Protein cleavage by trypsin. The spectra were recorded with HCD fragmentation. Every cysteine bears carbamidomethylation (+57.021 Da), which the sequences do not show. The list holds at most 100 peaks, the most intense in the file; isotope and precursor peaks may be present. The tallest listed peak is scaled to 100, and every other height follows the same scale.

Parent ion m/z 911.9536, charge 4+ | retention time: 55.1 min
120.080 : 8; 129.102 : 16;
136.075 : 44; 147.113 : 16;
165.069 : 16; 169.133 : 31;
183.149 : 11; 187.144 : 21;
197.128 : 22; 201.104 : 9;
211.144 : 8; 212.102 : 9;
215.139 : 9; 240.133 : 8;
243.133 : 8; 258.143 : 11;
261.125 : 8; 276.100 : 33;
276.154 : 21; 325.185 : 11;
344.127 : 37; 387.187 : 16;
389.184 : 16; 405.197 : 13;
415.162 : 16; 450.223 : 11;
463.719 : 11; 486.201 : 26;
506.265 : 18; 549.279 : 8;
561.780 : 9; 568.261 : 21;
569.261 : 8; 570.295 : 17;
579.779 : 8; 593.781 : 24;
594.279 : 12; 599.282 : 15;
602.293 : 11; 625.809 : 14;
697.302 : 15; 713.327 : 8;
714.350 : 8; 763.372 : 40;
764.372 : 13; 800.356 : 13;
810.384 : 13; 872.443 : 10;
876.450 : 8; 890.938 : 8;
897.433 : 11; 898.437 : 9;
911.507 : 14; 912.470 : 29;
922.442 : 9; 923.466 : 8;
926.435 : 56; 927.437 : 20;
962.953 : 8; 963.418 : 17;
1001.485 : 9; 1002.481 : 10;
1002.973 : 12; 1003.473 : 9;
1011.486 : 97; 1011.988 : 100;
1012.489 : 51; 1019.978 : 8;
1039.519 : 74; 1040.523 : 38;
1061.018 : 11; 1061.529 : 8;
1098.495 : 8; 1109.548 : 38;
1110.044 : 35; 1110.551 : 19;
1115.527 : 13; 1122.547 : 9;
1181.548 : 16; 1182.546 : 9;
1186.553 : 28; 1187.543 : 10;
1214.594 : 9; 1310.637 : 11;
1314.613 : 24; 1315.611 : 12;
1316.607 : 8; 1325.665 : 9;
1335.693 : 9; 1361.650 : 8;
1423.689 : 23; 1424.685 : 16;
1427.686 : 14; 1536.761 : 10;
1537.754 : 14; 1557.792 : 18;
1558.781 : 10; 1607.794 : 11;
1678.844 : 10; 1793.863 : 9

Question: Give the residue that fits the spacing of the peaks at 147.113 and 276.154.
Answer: gap=129.041; residue=glutamate (E); residue mass=129.043

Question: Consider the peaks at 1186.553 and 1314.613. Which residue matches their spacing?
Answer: Spacing 128.060 -> glutamine (Q), residue mass 128.059.

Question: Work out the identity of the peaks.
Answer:
147.113  y1
276.154  y2
405.197  y3
568.261  y4
697.302  y5
810.384  y6
923.466  y7
1181.548  y9
1423.689  y11
1536.761  y12
1607.794  y13
1678.844  y14
1793.863  y15
897.433  y15++
962.953  y16++
1011.486  y17++
1061.018  y18++
1109.548  y19++
549.279  b4
763.372  b6
926.435  b7
463.719  b7++
1039.519  b8
1186.553  b9
593.781  b9++
1314.613  b10
1427.686  b11
714.350  b11++
1361.650  b23++
129.102  y1-H2O
258.143  y2-H2O
387.187  y3-H2O
1002.481  y17-H2O++
1122.547  b9-CH4SO
898.437  a7
169.133  int(PV-CO)
183.149  int(LP-CO)
197.128  int(PV)
211.144  int(LP)
215.139  int(EL-CO)
243.133  int(EL)
261.125  int(IM(ox))
276.100  int(M(ox)Q)
344.127  int(PMD)
389.184  int(IM(ox)Q)
415.162  int(PMDA)
486.201  int(PMDAA)
599.282  int(PMDAAL)
136.075  imm(Y)
569.261  y4 iso1
594.279  b9++ iso1
764.372  b6 iso1
927.437  b7 iso1
1011.988  y17++ iso1
1012.489  y17++ iso2
1040.523  b8 iso1
1061.529  y18++ iso1
1110.044  y19++ iso1
1110.551  y19++ iso2
1182.546  y9 iso1
1315.611  b10 iso1
1316.607  b10 iso2
1424.685  y11 iso1
1537.754  y12 iso1

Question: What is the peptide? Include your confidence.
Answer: YTQRVDYIM(ox)QLPVPMDAALNKEELLEYEEK (prob. 0.99)

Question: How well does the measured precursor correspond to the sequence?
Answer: The error is +1.7 ppm relative to the theoretical m/z of 911.9520.

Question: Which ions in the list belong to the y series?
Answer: y1, y2, y3, y4, y5, y6, y7, y9, y11, y12, y13, y14, y15, y16, y17, y18 and y19.

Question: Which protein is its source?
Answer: Ubiquitin carboxyl-terminal hydrolase 5 (USP5, P45974), residues 479 to 508.

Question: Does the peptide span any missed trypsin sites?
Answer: 2 missed: after R4 and K21.